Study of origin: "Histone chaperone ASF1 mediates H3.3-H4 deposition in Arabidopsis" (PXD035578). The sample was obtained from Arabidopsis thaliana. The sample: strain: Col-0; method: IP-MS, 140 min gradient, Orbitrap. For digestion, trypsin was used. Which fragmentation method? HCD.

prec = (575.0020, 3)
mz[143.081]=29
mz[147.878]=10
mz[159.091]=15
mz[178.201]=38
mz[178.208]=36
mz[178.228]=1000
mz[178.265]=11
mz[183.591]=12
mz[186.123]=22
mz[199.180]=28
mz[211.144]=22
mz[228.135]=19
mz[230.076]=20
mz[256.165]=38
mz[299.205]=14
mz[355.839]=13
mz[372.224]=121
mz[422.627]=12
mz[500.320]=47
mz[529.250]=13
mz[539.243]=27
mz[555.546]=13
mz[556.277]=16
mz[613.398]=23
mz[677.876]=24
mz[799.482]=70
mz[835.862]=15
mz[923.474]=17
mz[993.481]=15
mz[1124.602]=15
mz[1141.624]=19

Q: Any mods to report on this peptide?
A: No.

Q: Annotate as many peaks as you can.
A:
- y4, 372.22
- y5, 500.32
- y6, 613.40
- y7, 799.48
- y10, 1141.62
- y13 2+, 677.88
- b2, 143.08
- b3, 256.17
- y10-NH3, 1124.60
- internal-LGG, 228.14
- immonium W, 159.09

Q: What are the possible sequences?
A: AAILGGVDNIWIKPGAK (confidence 99%)

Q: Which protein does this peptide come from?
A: rRNA 2'-O-methyltransferase fibrillarin 1 (FIB1, Q9FEF8), residues 130 to 146; number of other genes with the same peptide: 4.